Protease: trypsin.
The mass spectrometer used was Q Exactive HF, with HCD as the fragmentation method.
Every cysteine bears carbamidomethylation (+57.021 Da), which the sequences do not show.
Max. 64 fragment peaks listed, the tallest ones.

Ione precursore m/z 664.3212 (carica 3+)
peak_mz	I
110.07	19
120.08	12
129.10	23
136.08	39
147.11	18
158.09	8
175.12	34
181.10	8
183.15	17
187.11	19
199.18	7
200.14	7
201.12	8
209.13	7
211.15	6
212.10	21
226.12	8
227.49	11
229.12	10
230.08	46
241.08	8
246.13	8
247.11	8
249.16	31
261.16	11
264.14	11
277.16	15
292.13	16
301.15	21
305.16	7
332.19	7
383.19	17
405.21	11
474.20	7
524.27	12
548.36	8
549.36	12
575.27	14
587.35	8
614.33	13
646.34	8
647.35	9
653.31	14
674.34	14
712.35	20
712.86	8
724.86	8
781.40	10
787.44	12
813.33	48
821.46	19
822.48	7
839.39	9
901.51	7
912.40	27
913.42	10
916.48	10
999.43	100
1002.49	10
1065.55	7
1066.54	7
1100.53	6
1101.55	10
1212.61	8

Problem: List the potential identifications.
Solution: LYQYPNFDEPHAALANK
Assignment confidence: very likely

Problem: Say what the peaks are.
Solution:
- y1, 147.11
- y2, 261.16
- y3, 332.19
- y6, 587.35
- y8, 821.46
- y10, 1065.55
- y11, 1212.61
- y13 2+, 712.35
- b2, 277.16
- b3, 405.21
- y1-H2O, 129.10
- y10-H2O 2+, 524.27
- a2, 249.16
- int(PNFD), 474.20
- imm(H), 110.07
- imm(F), 120.08
- imm(Y), 136.08
Likely interfering peptide: GGDVSVCEWYR, 2+, precursor 664.29. Ions: y1 175.12, b3 230.08, y4 653.31, y5 813.33, y6 912.40